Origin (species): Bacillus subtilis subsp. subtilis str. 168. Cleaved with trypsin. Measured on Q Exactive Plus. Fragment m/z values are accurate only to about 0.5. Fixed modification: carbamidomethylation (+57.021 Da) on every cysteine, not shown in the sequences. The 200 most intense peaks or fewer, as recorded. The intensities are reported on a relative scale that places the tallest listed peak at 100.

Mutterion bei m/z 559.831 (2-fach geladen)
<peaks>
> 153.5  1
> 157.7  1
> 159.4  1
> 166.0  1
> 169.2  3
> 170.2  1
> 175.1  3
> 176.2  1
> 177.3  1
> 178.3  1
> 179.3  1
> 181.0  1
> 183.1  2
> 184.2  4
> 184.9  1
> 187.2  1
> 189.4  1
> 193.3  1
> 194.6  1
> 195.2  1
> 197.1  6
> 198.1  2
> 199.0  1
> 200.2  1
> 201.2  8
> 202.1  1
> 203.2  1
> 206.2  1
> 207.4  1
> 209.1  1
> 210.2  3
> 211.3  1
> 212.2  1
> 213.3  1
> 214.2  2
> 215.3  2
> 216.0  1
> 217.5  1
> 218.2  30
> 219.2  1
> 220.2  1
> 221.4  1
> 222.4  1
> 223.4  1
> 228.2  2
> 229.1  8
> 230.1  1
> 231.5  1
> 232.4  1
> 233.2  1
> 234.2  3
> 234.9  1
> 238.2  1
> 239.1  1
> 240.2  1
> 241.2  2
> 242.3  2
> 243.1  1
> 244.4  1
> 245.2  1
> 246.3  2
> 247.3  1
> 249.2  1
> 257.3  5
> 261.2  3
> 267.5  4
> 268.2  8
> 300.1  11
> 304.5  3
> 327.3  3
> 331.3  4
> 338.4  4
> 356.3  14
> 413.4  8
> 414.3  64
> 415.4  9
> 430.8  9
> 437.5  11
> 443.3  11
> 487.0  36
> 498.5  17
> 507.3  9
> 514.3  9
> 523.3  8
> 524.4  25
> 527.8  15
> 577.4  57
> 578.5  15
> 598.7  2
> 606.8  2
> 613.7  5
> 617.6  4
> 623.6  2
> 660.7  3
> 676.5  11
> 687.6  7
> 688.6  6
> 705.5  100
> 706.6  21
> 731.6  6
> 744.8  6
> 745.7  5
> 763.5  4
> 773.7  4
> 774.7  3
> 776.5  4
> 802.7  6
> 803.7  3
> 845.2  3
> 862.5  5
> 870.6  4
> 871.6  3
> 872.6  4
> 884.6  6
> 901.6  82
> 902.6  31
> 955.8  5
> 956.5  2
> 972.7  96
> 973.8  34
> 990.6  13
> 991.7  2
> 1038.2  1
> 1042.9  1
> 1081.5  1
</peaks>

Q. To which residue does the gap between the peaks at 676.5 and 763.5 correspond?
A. That is a gap of 87.0, so it matches serine (S) (residue mass 87.0).

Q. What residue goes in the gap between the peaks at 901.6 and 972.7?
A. gap=71.1; residue=alanine (A); residue mass=71.0

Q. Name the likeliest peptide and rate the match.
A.
* KKVSVYPVAQ | very strong

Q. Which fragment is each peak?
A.
- 218.2: y2
- 414.3: y4
- 577.4: y5
- 676.5: y6
- 763.5: y7
- 862.5: y8
- 990.6: y9
- 257.3: b2
- 356.3: b3
- 443.3: b4
- 705.5: b6
- 901.6: b8
- 972.7: b9
- 201.2: y2-NH3
- 300.1: y3-NH3
- 338.4: b3-H2O
- 524.4: b5-H2O
- 687.6: b6-H2O
- 884.6: b8-NH3
- 487.0: b9++ or y9-H2O++
- 578.5: y5 iso1
- 706.6: b6 iso1
- 902.6: b8 iso1
- 973.8: b9 iso1
- 991.7: y9 iso1

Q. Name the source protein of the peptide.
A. Large ribosomal subunit protein bL27 (rpmA, P05657), residues 85 to 94.

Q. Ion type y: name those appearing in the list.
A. y2, y4, y5, y6, y7, y8 and y9.